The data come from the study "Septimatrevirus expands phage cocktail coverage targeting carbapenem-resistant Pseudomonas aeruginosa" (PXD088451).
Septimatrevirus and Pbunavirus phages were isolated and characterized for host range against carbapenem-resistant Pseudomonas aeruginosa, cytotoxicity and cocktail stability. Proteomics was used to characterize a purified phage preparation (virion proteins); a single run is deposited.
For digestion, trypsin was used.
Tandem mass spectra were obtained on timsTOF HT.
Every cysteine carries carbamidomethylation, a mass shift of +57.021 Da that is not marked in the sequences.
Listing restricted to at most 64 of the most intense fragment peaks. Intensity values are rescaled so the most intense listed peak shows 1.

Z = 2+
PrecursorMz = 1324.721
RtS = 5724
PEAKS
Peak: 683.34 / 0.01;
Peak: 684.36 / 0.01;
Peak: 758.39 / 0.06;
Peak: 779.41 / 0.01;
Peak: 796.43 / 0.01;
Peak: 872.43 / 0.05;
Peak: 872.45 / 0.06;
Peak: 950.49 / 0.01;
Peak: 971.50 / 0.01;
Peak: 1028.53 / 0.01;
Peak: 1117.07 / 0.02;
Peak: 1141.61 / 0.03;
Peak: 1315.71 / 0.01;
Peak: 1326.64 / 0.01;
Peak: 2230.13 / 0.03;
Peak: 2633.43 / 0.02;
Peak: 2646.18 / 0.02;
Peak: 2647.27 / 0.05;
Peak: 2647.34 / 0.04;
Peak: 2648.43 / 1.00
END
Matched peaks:
y6 758.39
y7 +N 872.45
y8 +V 971.50
y9 +G 1028.53
y10 +I 1141.61
b6 683.34
b7 +L 796.43
b7-17 779.41
b9-18 950.49
parent-18(2+) 1315.71
parent 2648.43
Peptide call: QNIQAQLTAGAIAQVIGVNPNQIMR, probability 90%
Molecular formula: C113H194N36O35S
Cleavages seen: 7 of 24
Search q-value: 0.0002
Protein: Internal (Core) protein (A0A6M4B765)
Location: 710-734